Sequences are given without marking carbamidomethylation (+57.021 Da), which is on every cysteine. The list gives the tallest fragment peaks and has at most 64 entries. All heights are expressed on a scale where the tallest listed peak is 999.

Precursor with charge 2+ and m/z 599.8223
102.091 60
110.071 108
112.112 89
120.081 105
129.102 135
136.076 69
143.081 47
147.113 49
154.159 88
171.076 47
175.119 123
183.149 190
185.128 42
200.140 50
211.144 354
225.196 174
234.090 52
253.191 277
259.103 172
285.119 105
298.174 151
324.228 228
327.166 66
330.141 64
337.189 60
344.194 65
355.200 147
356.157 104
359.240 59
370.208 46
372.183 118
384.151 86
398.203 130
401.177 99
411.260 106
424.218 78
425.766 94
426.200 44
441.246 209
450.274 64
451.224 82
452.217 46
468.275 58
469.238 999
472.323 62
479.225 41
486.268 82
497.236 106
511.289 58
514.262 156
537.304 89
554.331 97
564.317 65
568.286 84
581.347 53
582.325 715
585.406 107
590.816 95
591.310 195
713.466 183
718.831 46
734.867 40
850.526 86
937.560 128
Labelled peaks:
175.119: y1
359.240: y3
472.323: y4
585.406: y5
713.466: y6
850.526: y7
425.766: y7²⁺
937.560: y8
511.289: y9-NH3²⁺
234.090: a2
590.816: p-H2O²⁺
591.310: p-NH3²⁺
110.071: Imm-H
ID: CTSHQLLAIR
How sure: very strong
Elemental formula: C50H87N17O15S
Theoretical neutral mass: 1197.6288 Da
Mass error: +1.0 ppm
Matched intensity: 17%
Bond coverage: 7 of 9
Order not fixed by the main ion series: C1-T2, A8-I9

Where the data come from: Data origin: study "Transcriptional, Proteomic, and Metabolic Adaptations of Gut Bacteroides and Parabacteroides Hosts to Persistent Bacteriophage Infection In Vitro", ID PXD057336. Proteins were proteolysed with trypsin. Fragmentation by HCD; spectra measured on Orbitrap Exploris 480.